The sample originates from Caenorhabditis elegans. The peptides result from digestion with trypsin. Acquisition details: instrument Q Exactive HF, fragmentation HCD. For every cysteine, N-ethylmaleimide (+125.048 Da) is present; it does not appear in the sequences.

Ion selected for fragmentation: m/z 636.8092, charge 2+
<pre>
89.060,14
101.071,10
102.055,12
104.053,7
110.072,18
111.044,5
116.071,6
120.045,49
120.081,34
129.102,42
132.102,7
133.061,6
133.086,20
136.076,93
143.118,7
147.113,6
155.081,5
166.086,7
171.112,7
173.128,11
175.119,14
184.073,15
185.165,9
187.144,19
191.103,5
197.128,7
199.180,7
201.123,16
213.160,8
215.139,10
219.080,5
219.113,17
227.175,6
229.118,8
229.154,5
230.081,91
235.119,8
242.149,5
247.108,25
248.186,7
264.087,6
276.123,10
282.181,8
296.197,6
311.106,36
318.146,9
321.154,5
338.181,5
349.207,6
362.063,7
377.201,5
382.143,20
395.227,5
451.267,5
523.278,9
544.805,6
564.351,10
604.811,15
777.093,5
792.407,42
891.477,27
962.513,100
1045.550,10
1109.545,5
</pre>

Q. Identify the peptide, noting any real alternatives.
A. YM(ox)AVCLLYR (very high)

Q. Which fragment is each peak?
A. 104.053: imm(M), 136.076: imm(Y), 175.119: y1, 247.108: b2-CH4SO, 311.106: b2, 318.146: b3-CH4SO, 321.154: y2-NH3, 338.181: y2, 382.143: b3, 451.267: y3, 564.351: y4, 604.811: p-CH4SO++, 792.407: y5, 891.477: y6, 962.513: y7, 1045.550: y8-CH4SO, 1109.545: y8

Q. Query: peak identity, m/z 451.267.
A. Peak at m/z 451.267, assigned y3: the last 3 residues (LYR), charge 1+.

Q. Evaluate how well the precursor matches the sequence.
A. With a calculated m/z of 636.8094, the error comes to -0.3 ppm.

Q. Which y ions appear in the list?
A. y1, y2, y3, y4, y5, y6, y7 and y8.